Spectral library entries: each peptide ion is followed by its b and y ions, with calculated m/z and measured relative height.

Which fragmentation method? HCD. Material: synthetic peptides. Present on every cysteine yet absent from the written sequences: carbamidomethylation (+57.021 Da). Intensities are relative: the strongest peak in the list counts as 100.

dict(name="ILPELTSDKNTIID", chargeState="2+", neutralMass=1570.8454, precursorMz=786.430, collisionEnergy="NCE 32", masses=[134.045, 227.175, 247.129, 324.228, 360.213, 453.271, 556.303, 566.355, 606.827, 663.369, 667.403, 673.346, 703.398, 729.888, 818.425, 869.461, 905.457, 997.556, 1006.505, 1111.599, 1119.589, 1212.647, 1248.632, 1325.731, 1345.685], heights=[4.0, 54.0, 100.0, 2.0, 2.0, 13.0, 2.0, 5.0, 16.0, 1.0, 5.0, 22.0, 8.0, 2.0, 5.0, 3.0, 16.0, 3.0, 25.0, 5.0, 20.0, 37.0, 7.0, 14.0, 22.0], annotation=["y1", "b2", "y2", "b3", "y3", "b4", "b10^2", "b5", "b11^2", "b12^2", "b6", "y12^2", "y6", "y13^2", "y7", "b8", "y8", "b9", "y9", "b10", "y10", "b11", "y11", "b12", "y12"])

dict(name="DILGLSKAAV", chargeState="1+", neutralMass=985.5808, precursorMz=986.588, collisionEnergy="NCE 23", masses=[388.255, 399.224, 475.287, 512.308, 599.340, 645.393, 727.435, 758.477, 798.472, 869.509, 871.561], heights=[16.0, 19.0, 22.0, 28.0, 21.0, 12.0, 28.0, 10.0, 100.0, 99.0, 13.0], annotation=["y4", "b4", "y5", "b5", "b6", "y7", "b7", "y8", "b8", "b9", "y9"])

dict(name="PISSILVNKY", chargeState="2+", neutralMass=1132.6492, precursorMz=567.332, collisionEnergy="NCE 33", masses=[182.081, 211.144, 298.176, 310.176, 385.208, 424.219, 476.795, 498.292, 518.805, 523.287, 611.376, 636.372, 710.445, 749.456, 824.488, 836.488, 923.520, 1036.604], heights=[13.0, 74.0, 37.0, 40.0, 26.0, 59.0, 3.0, 28.0, 1.0, 27.0, 35.0, 31.0, 8.0, 10.0, 2.0, 15.0, 100.0, 23.0], annotation=["y1", "b2", "b3", "y2", "b4", "y3", "b9^2", "b5", "y9^2", "y4", "b6", "y5", "b7", "y6", "b8", "y7", "y8", "y9"])

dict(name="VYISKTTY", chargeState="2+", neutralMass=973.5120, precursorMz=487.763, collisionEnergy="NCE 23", masses=[182.081, 263.139, 283.129, 356.697, 376.223, 438.229, 512.271, 599.304, 712.388, 793.445, 875.451], heights=[5.0, 53.0, 1.0, 3.0, 4.0, 6.0, 5.0, 34.0, 100.0, 3.0, 19.0], annotation=["y1", "b2", "y2", "y6^2", "b3", "y7^2", "y4", "y5", "y6", "b7", "y7"])